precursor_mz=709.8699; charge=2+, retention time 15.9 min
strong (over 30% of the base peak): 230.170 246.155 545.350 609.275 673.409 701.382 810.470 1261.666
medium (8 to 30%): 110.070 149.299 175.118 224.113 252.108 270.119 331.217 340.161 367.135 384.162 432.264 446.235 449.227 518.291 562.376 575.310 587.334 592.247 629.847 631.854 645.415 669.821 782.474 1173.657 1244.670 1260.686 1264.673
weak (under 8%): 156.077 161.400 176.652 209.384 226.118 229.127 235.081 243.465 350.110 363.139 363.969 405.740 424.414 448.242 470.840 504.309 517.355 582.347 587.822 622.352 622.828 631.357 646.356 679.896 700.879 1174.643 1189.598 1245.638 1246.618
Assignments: {"270.12": "y2", "384.16": "y3", "609.28": "y5", "331.22": "b1", "432.26": "b2", "545.35": "b3", "673.41": "b4", "810.47": "b5", "405.74": "b5++", "518.29": "b7++", "575.31": "b8++", "252.11": "y2-H2O", "367.14": "y3-NH3", "592.25": "y5-NH3", "517.36": "a3", "645.42": "a4", "782.47": "a5", "226.12": "int PQ", "340.16": "int PQN", "110.07": "immonium H", "230.17": "cleaved tag"}
Rank 1: (+229.16)-TTLQHPQNHN (confident)
PTMs: a TMT 6/10/11-plex tag on the N-terminus; Calculated mass: 1417.7265 Da; Mass error: -0.9 ppm; Share of listed intensity explained: 52%; Backbone bonds with an ion: 7 of 9; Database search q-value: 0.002; Organism: Mus musculus; Neutral mass: 1417.725 Da

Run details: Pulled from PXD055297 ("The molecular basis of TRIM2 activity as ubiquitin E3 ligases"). Organisms in this study: Homo sapiens and Mus musculus. Sample details: method: TMT isobaric labelling, high pH reversed-phase fractionation, nanoLC-MS/MS DDA; fraction: fraction 7. The proteins were cleaved with trypsin. Fragmentation mode: HCD.